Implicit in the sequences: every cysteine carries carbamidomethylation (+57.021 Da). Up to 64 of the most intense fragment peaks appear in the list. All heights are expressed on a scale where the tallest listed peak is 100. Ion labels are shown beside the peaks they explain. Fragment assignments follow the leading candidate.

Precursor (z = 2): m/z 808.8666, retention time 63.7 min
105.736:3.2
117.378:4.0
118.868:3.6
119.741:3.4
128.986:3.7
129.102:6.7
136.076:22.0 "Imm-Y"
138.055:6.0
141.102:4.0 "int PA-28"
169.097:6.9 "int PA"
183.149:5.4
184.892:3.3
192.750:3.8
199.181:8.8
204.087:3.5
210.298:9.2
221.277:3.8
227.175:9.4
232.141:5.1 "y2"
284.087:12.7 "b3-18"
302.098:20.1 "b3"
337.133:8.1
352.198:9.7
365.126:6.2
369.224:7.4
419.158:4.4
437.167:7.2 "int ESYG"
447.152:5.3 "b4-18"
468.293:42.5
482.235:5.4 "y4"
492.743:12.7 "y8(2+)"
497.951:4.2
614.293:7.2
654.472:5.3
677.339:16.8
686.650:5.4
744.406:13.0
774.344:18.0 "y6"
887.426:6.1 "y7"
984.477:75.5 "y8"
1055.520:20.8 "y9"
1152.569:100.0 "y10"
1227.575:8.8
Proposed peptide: EGDYPAPIYESYGR (secure)
PTMs: none | Molecular formula: C73H101N17O25 | Calculated monoisotopic mass: 1615.7155 Da | Bonds covered: 8 of 13 | Species: Apis mellifera

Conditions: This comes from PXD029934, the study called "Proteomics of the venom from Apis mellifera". The sample under study is from Apis mellifera. Recorded for this sample: material: crude venom. The sample was digested using trypsin. Note that the instrument was Q Exactive HF-X.